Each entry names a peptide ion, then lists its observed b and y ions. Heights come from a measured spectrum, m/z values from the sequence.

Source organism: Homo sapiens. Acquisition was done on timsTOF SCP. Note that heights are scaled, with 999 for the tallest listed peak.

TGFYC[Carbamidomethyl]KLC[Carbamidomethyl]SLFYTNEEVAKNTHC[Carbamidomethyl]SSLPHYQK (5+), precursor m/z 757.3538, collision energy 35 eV
m/z 275.171 (442) y2
m/z 306.145 (644) b3
m/z 379.171 (724) b6^2
m/z 435.713 (304) b7^2
m/z 438.235 (355) y3
m/z 469.208 (514) b4
m/z 559.244 (999) b9^2
m/z 560.266 (376) y9^2
m/z 575.294 (579) y4
m/z 615.786 (521) b10^2
m/z 628.796 (319) y10^2
m/z 629.239 (297) b5
m/z 672.346 (405) y5
m/z 679.320 (456) y11^2
m/z 736.341 (355) y12^2
m/z 757.334 (565) b6
m/z 785.430 (340) y6
m/z 800.388 (275) y13^2
m/z 835.907 (934) y14^2
m/z 870.418 (224) b7
m/z 872.462 (326) y7
m/z 885.441 (579) y15^2
m/z 942.918 (333) b15^2
m/z 949.963 (362) y16^2
m/z 1014.484 (166) y17^2
m/z 1030.448 (159) b8
m/z 1071.505 (311) y18^2
m/z 1117.480 (145) b9
m/z 1122.029 (65) y19^2

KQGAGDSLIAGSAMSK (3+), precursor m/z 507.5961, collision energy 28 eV
m/z 234.145 (207) y2
m/z 257.161 (212) b2
m/z 314.182 (212) b3
m/z 365.185 (340) y3
m/z 379.196 (428) b8^2
m/z 436.222 (404) y4
m/z 523.254 (103) y5
m/z 543.283 (300) b12^2
m/z 557.268 (44) b6
m/z 580.276 (999) y6
m/z 644.300 (423) b7
m/z 644.322 (394) b14^2
m/z 651.313 (576) y7
m/z 757.384 (325) b8
m/z 764.397 (359) y8
m/z 870.468 (108) b9
m/z 1085.559 (162) b12

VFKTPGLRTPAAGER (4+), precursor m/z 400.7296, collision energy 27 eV
m/z 351.182 (516) y7^2
m/z 361.183 (770) y3
m/z 429.233 (566) y8^2
m/z 432.220 (662) y4
m/z 485.775 (649) y9^2
m/z 503.257 (375) y5
m/z 514.286 (999) y10^2
m/z 562.812 (980) y11^2
m/z 600.310 (178) y6
m/z 613.336 (369) y12^2
m/z 701.358 (286) y7

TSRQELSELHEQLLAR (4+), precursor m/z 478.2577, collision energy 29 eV
m/z 246.156 (437) y2
m/z 345.188 (464) b3
m/z 358.190 (999) b6^2
m/z 359.240 (214) y3
m/z 433.746 (455) y7^2
m/z 472.324 (464) y4
m/z 473.247 (830) b4
m/z 490.288 (464) y8^2
m/z 598.325 (606) y10^2
m/z 600.383 (312) y5
m/z 602.289 (410) b5
m/z 729.425 (401) y6
m/z 866.484 (214) y7

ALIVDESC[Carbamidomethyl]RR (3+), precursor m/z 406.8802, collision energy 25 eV
m/z 289.645 (615) y4^2
m/z 331.220 (676) y2
m/z 354.166 (999) y5^2
m/z 411.680 (622) y6^2
m/z 461.214 (707) y7^2
m/z 517.756 (446) y8^2
m/z 574.298 (761) y9^2
m/z 707.325 (177) y5
m/z 822.352 (261) y6

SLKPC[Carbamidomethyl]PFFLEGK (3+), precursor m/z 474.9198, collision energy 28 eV
m/z 333.177 (379) y3
m/z 446.261 (778) y4
m/z 586.302 (999) b5
m/z 593.329 (379) y5
m/z 668.360 (431) y11^2
m/z 740.398 (599) y6
m/z 837.451 (473) y7

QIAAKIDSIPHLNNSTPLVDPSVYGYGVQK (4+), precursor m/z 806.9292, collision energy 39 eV
m/z 313.187 (347) b3
m/z 326.177 (139) y6^2
m/z 384.224 (194) b4
m/z 431.261 (472) y4
m/z 512.319 (375) b5
m/z 519.303 (389) b10^2
m/z 549.285 (513) y10^2
m/z 594.325 (305) y5
m/z 606.798 (395) y11^2
m/z 625.403 (451) b6
m/z 651.346 (381) y6
m/z 701.396 (381) b13^2
m/z 758.418 (999) b14^2
m/z 814.409 (347) y7
m/z 827.462 (76) b8
m/z 852.457 (451) b16^2
m/z 913.478 (326) y8
m/z 969.484 (340) y18^2
m/z 1007.060 (208) b19^2
m/z 1064.573 (500) b20^2
m/z 1212.589 (62) y11

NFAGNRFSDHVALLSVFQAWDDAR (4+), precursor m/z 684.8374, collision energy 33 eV
m/z 246.156 (95) y2
m/z 361.183 (228) y3
m/z 431.196 (647) y7^2
m/z 476.210 (438) y4
m/z 505.228 (380) b9^2
m/z 658.810 (704) b12^2
m/z 662.289 (657) y5
m/z 715.352 (676) b13^2
m/z 733.326 (999) y6
m/z 771.894 (323) b14^2
m/z 807.390 (495) b7
m/z 861.385 (285) y7
m/z 938.479 (552) b17^2
m/z 1002.508 (114) b18^2
m/z 1009.449 (190) b9

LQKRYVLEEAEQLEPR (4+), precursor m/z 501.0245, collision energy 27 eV
m/z 272.172 (887) y2
m/z 394.742 (632) b6^2
m/z 401.214 (469) y3
m/z 451.285 (805) b7^2
m/z 514.298 (999) y4
m/z 515.806 (357) b8^2
m/z 526.346 (642) b4
m/z 580.327 (550) b9^2
m/z 607.307 (601) y10^2
m/z 615.846 (683) b10^2
m/z 642.357 (560) y5
m/z 680.367 (550) b11^2
m/z 689.409 (622) b5
m/z 738.372 (489) y12^2
m/z 744.396 (510) b12^2
m/z 788.478 (428) b6
m/z 901.562 (540) b7
m/z 1230.684 (92) b10

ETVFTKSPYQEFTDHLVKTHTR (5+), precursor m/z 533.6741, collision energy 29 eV
m/z 207.116 (339) y3^2
m/z 231.098 (333) b2
m/z 276.167 (333) y2
m/z 397.208 (288) b7^2
m/z 413.226 (299) y3
m/z 427.764 (299) y7^2
m/z 477.234 (418) b4
m/z 496.293 (689) y8^2
m/z 514.273 (525) y4
m/z 527.266 (999) b9^2
m/z 553.807 (186) y9^2
m/z 604.331 (401) y10^2
m/z 642.368 (384) y5
m/z 677.865 (265) y11^2
m/z 706.377 (220) b6
m/z 729.351 (288) b12^2
m/z 741.437 (446) y6
m/z 742.386 (158) y12^2
m/z 806.416 (463) y13^2
m/z 854.521 (463) y7
m/z 890.462 (135) b8
m/z 991.580 (553) y8

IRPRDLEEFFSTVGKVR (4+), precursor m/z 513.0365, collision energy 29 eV
m/z 230.156 (165) y4^2
m/z 262.177 (163) b4^2
m/z 270.192 (189) b2
m/z 274.187 (90) y2
m/z 279.690 (211) y5^2
m/z 319.690 (201) b5^2
m/z 330.214 (237) y6^2
m/z 373.730 (187) y7^2
m/z 376.232 (231) b6^2
m/z 402.282 (96) y3
m/z 440.754 (223) b7^2
m/z 459.304 (999) y4
m/z 505.275 (434) b8^2
m/z 523.346 (38) b4
m/z 558.372 (241) y5
m/z 578.809 (277) b9^2
m/z 638.373 (78) b5
m/z 652.343 (292) b10^2
m/z 659.420 (66) y6
m/z 695.859 (163) b11^2
m/z 746.383 (171) b12^2
m/z 746.452 (123) y7
m/z 751.457 (38) b6
m/z 824.428 (129) b14^2
m/z 880.500 (97) b7
m/z 890.473 (100) y15^2
m/z 893.520 (72) y8
m/z 1009.543 (42) b8

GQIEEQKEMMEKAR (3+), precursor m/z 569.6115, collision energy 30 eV
m/z 246.156 (226) y2
m/z 374.251 (442) y3
m/z 383.191 (743) y6^2
m/z 428.214 (311) b4
m/z 447.712 (432) y7^2
m/z 471.730 (477) b8^2
m/z 503.294 (999) y4
m/z 511.760 (301) y8^2
m/z 575.789 (331) y9^2
m/z 634.334 (351) y5
m/z 640.310 (497) y10^2
m/z 704.832 (638) y11^2
m/z 761.374 (863) y12^2
m/z 765.375 (883) y6
m/z 894.417 (371) y7
m/z 942.453 (341) b8
m/z 1022.512 (381) y8
m/z 1073.493 (181) b9

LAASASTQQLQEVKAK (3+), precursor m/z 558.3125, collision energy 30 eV
m/z 218.150 (319) y2
m/z 346.245 (131) y3
m/z 574.356 (456) y5
m/z 630.351 (999) y11^2
m/z 665.870 (381) y12^2
m/z 702.414 (331) y6
m/z 709.386 (287) y13^2
m/z 744.904 (512) y14^2
m/z 780.423 (375) y15^2
m/z 815.499 (281) y7
m/z 858.432 (312) b9
m/z 943.557 (262) y8
m/z 1172.663 (187) y10
m/z 1259.695 (250) y11